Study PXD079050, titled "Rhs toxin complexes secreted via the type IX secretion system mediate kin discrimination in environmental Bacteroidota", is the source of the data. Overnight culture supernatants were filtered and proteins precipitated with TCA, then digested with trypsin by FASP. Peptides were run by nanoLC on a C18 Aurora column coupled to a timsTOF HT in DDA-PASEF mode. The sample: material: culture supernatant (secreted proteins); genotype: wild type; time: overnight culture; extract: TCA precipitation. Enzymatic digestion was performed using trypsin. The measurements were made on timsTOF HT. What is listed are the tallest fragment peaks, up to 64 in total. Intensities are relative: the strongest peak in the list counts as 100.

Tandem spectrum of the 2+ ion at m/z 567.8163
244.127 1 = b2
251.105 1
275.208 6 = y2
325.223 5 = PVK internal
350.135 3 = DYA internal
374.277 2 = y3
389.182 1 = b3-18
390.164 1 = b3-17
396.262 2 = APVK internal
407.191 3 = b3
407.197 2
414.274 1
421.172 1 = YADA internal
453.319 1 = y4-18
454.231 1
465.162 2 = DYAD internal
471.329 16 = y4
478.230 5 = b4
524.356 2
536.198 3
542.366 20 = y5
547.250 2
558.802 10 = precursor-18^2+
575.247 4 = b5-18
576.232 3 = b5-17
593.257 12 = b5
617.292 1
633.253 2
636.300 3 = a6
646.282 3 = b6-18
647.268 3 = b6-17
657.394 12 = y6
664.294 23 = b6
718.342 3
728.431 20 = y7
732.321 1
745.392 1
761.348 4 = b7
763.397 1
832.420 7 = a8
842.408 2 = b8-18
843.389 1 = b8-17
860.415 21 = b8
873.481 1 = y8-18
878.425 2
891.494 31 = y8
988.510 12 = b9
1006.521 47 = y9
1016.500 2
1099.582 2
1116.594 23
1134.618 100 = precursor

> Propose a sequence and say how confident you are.
- KDYADAPVKK [near certain]

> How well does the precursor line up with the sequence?
The computed m/z is 567.8113; the error is therefore +8.8 ppm.